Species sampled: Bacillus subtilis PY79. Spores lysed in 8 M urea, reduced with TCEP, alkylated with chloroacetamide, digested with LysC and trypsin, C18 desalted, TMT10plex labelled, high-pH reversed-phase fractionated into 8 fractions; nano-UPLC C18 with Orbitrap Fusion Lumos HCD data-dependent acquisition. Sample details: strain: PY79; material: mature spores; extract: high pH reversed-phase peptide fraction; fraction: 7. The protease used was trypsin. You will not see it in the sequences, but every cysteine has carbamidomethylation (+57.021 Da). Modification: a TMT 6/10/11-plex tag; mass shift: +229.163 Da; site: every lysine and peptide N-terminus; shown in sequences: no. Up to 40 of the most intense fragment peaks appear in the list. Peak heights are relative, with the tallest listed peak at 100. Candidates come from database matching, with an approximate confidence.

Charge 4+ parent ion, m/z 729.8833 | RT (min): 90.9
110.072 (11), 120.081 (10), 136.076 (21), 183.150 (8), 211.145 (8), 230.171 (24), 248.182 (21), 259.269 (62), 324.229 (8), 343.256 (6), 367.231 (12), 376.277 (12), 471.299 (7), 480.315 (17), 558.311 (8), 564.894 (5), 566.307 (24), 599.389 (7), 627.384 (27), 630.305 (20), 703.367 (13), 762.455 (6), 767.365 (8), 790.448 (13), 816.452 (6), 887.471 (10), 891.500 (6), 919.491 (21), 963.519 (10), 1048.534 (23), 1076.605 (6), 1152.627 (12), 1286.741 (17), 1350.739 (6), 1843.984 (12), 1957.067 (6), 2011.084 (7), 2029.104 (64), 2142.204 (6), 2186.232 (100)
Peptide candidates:
1) HLFYEEYGQGIPIIFIHPPGM(+15.99)GR (prob. 90%)
Modified residues: oxidation on M21
Elemental formula: C135[13C]4H203N32[15N]O34S
Calculated monoisotopic mass: 2915.4995 Da
Mass error: +1.6 ppm
Intensity explained: 48%
Backbone bonds with an ion: 9 of 22
From protein: AB hydrolase superfamily protein YvaM (yvaM, O32234)
Residues: 11-33
Measured neutral mass: 2915.504 Da
Labelled peaks: 627.384 -> b3; 230.171 -> cleaved tag; 566.307 -> y6-CH4SO; 1048.534 -> b6; 919.491 -> b5; 136.076 -> Y immonium; 630.305 -> y6; 1286.741 -> y12-CH4SO; 480.315 -> b2; 790.448 -> b4; 703.367 -> y7-CH4SO; 367.231 -> b1; 110.072 -> H immonium; 120.081 -> F immonium; 963.519 -> y9-CH4SO; 767.365 -> y7; 324.229 -> int. IPI; 471.299 -> int. PIIF; 599.389 -> a3; 1350.739 -> y12; 762.455 -> a4; 1076.605 -> y10-CH4SO; 816.452 -> y8-CH4SO; 891.500 -> a5